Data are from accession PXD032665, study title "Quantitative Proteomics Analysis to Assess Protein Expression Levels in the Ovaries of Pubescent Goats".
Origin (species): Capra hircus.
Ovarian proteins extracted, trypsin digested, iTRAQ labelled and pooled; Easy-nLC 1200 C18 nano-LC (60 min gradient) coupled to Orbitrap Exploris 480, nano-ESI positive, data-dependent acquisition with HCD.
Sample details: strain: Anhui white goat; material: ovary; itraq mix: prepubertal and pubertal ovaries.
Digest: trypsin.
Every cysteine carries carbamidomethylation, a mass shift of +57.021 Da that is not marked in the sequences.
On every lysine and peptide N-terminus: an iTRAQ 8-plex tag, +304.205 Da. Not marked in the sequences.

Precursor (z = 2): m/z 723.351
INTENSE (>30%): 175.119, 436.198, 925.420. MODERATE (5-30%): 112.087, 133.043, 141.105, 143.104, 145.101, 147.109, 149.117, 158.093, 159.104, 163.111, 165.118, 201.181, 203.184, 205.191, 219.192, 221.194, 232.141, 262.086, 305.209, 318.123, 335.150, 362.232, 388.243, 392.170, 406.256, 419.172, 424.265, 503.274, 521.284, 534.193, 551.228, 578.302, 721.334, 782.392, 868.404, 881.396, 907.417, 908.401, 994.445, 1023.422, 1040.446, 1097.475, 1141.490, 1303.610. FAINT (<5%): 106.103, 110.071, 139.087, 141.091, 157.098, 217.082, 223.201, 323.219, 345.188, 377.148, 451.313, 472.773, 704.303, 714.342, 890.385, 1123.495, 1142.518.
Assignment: TDGFGIDTCR (prob. 99%)
Mods: only the fixed ones
Molecular formula: C53[13C]7H96N17[15N]O21S
Explained intensity: 58%
Cleavages seen: 9 of 9
Stretches of unproven order: none
Peak annotations:
ion	m/z
imm R-NH3	112.087
imm C(cam)	133.043
y1-NH3	158.093
y1	175.119
int DT	217.082
int TC	262.086
y2-NH3	318.123
y2	335.150
int DGFG	377.148
b1	406.256
y3-NH3	419.172
y3	436.198
b2-H2O	503.274
b2	521.284
y4-NH3	534.193
y4	551.228
b3	578.302
y6-NH3	704.303
parent-H2O++	714.342
y6	721.334
b5	782.392
y7	868.404
y8-H2O	907.417
y8-NH3	908.401
y8	925.420
y9-NH3	1023.422
y9	1040.446